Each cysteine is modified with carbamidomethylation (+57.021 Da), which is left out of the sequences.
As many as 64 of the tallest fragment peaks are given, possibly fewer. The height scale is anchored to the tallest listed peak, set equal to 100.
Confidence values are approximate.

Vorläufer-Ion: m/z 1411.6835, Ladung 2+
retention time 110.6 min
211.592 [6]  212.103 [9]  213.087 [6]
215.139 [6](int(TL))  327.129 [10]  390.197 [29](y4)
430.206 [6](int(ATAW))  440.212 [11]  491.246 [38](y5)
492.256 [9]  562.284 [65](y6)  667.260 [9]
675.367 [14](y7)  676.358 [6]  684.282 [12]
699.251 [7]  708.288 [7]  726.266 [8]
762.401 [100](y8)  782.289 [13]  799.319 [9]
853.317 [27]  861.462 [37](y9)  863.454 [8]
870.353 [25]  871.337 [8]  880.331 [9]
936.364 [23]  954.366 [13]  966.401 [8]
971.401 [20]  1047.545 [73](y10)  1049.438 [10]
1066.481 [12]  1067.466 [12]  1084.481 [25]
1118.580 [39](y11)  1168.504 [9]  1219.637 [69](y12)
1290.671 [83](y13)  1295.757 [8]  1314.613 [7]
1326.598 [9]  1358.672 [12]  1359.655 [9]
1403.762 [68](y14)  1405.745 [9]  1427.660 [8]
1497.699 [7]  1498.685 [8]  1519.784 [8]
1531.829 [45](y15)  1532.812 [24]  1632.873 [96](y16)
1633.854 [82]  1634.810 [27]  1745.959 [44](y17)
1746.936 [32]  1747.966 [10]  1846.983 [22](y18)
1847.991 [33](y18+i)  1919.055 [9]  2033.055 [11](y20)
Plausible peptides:
* [+42.0106]-M[+15.9949]QDLDEDATLTQLATAWVSLATGGEK [0.90]
Mass error: +7.0 ppm; Share of listed intensity explained: 59%; Bonds covered: 16 of 25; Observed mass: 2821.352 Da; Residues the ladder does not order: M1-E6, D7-A8, G23-K26

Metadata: Sample from Homo sapiens. Sample details: material: lung tissue; clinical group: lung adenocarcinoma tumor; method: nanoLC-MS/MS, Q Exactive Plus, data-dependent, label-free. Proteolysis: trypsin. The data were collected using HCD fragmentation.